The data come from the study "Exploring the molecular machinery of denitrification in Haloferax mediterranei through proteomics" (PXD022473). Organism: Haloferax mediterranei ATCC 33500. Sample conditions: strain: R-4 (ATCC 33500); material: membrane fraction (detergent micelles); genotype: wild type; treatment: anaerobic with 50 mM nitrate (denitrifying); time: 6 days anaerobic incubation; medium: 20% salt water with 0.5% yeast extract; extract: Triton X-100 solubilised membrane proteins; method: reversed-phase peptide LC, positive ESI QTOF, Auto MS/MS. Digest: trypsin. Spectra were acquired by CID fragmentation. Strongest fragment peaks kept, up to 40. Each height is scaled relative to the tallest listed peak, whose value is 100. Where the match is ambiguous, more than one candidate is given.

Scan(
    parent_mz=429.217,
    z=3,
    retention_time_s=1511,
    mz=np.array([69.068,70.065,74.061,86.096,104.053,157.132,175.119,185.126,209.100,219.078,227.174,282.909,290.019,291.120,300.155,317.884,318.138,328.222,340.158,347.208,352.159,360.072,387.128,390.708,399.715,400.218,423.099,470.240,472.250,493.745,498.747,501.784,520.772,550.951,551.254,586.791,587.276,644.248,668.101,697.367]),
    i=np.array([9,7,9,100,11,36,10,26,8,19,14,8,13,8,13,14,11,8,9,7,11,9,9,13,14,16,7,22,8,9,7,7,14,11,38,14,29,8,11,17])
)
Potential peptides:
1. IADMGTQVHASR	0.99
Calculated monoisotopic mass: 1284.6245 Da
Bond coverage: 6 of 11
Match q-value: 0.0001
Protein match: Acyl-CoA dehydrogenase (caiA, I3R844)
Residues: 287-298
Measured neutral mass: 1284.629 Da
Assignments: 74.061 = imm. T | 86.096 = imm. L/I | 104.053 = imm. M | 157.132 = a2 | 175.119 = y1 | 185.126 = b2 | 300.155 = b3 | 390.708 = y7-H2O^2 | 399.715 = y7^2 | 470.240 = y4 | 493.745 = y9^2 | 551.254 = y10^2 | 697.367 = y6